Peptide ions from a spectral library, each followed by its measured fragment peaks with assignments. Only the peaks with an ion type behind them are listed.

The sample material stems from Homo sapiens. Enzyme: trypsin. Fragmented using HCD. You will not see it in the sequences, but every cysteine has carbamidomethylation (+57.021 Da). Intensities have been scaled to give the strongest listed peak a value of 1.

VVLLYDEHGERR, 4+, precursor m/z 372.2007
102.056 (I=0.08) [imm E]
110.072 (I=0.29) [imm H]
136.076 (I=0.71) [imm Y]
171.149 (I=0.82) [a(2)]
175.119 (I=0.64) [y(1)]
199.144 (I=0.24) [b(2)]
327.675 (I=0.40) [y(5)(2+)]
331.220 (I=0.11) [y(2)]
383.192 (I=0.20) [y(6)-H2O(2+)]
383.687 (I=0.09) [y(6)-NH3(2+)]
392.197 (I=0.83) [y(6)(2+)]
441.198 (I=0.08) [y(7)-NH3(2+)]
449.711 (I=0.34) [y(7)(2+)]
500.261 (I=0.10) [y(4)-NH3]
522.729 (I=0.19) [y(8)-NH3(2+)]
531.242 (I=1.00) [y(8)(2+)]
587.784 (I=0.68) [y(9)(2+)]
644.328 (I=0.07) [y(10)(2+)]
ID confidence: 99%

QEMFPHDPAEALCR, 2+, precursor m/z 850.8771
110.071 (I=0.06) [imm H]
120.081 (I=0.14) [imm F]
175.119 (I=0.08) [y(1)]
207.124 (I=0.07) [internal PH-CO]
213.088 (I=0.02) [internal DP]
230.113 (I=0.08) [a(2)]
235.119 (I=0.18) [internal PH]
240.098 (I=0.09) [b(2)-H2O]
241.082 (I=0.04) [b(2)-NH3]
253.093 (I=0.10) [internal HD]
258.108 (I=0.30) [b(2)]
261.090 (I=0.02) [internal EM]
318.122 (I=0.04) [y(2)-NH3]
335.150 (I=0.02) [y(2)]
350.146 (I=0.18) [internal PHD]
371.138 (I=0.11) [b(3)-H2O]
372.122 (I=0.10) [b(3)-NH3]
389.149 (I=0.28) [b(3)]
497.214 (I=0.03) [internal FPHD]
508.222 (I=0.02) [a(4)]
518.206 (I=0.08) [b(4)-H2O]
519.270 (I=0.10) [y(4)]
534.748 (I=0.08) [y(9)(2+)]
536.215 (I=0.03) [b(4)]
583.274 (I=0.15) [y(10)(2+)]
648.310 (I=0.02) [y(5)]
656.809 (I=0.04) [y(11)(2+)]
753.302 (I=0.02) [b(6)-NH3]
799.376 (I=0.04) [y(7)-NH3]
816.403 (I=1.00) [y(7)]
841.872 (I=0.07) [precursor-H2O(2+)]
842.370 (I=0.12) [precursor-NH3(2+)]
867.346 (I=0.04) [b(7)-H2O]
868.331 (I=0.05) [b(7)-NH3]
931.430 (I=0.24) [y(8)]
1068.488 (I=0.12) [y(9)]
1148.515 (I=0.04) [y(10)-NH3]
1165.542 (I=0.59) [y(10)]
1312.609 (I=0.07) [y(11)]
1443.655 (I=0.05) [y(12)]
ID confidence: 99%

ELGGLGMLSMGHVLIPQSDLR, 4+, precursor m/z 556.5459
104.053 (I=0.09) [imm M]
110.072 (I=0.36) [imm H]
175.119 (I=0.25) [y(1)]
215.139 (I=0.37) [a(2)]
225.123 (I=0.13) [b(2)-H2O]
228.135 (I=0.20) [internal LGG]
243.135 (I=0.09) [b(2)]
282.145 (I=0.14) [b(3)-H2O]
288.203 (I=1.00) [y(2)]
339.167 (I=0.25) [b(4)-H2O]
349.677 (I=0.09) [y(6)-NH3(2+)]
357.178 (I=0.09) [b(4)]
358.191 (I=0.43) [y(6)(2+)]
413.161 (I=0.08) [internal SMGH]
428.179 (I=0.09) [internal PQSD]
452.252 (I=0.10) [b(5)-H2O]
490.263 (I=0.38) [y(4)]
509.273 (I=0.21) [b(6)-H2O]
601.296 (I=0.11) [y(5)-NH3]
618.322 (I=0.20) [y(5)]
697.367 (I=0.08) [y(6)-H2O]
715.374 (I=0.84) [y(6)]
828.459 (I=0.08) [y(7)]
941.539 (I=0.17) [y(8)]
1040.612 (I=0.09) [y(9)]
ID confidence: 99%